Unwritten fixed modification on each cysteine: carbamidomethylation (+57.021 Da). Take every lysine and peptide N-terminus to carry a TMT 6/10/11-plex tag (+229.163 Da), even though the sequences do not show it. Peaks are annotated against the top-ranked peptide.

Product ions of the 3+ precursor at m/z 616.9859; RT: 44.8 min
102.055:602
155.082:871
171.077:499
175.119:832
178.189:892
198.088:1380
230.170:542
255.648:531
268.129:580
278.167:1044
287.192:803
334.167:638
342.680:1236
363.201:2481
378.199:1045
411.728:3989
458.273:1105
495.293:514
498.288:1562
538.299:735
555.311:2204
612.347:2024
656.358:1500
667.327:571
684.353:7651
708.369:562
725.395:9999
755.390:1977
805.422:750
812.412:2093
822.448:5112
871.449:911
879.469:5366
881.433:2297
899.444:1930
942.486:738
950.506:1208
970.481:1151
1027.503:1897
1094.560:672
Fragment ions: 175.12 = y1+ +R, 458.27 = y4+ +P(ox)GL, 278.17 = y5++ +P, 612.35 = y6+ +G, 725.40 = y7+ +P(ox), 363.20 = y7++, 822.45 = y8+ +P, 411.73 = y8++, 879.47 = y9+ +G, 950.51 = y10+ +A, 1094.56 = y12+ +GS, 287.19 = b1+ +G, 498.29 = b3+ +PN, 555.31 = b4+ +G, 684.35 = b5+ +E, 755.39 = b6+ +A, 812.41 = b7+ +G, 899.44 = b8+ +S, 970.48 = b9+ +A, 1027.50 = b10+ +G, 538.30 = y5-NH3+, 708.37 = y7-NH3+, 805.42 = y8-NH3+, 667.33 = b5-NH3+, 881.43 = b8-H2O+, 656.36 = a5+, 871.45 = a8+, 942.49 = a9+, 155.08 = GP internal, 171.08 = P(ox)G internal, 268.13 = GPP(ox) internal, 102.06 = immonium E, 230.17 = tag ion
Leading candidate: GPNGEAGSAGPP(ox)GPP(ox)GLR
Estimated probability: 75%

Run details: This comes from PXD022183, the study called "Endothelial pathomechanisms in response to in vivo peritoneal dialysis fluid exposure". This sample is of Homo sapiens origin. Protein digestion was performed with trypsin. MS/MS on Q Exactive, fragmentation by HCD.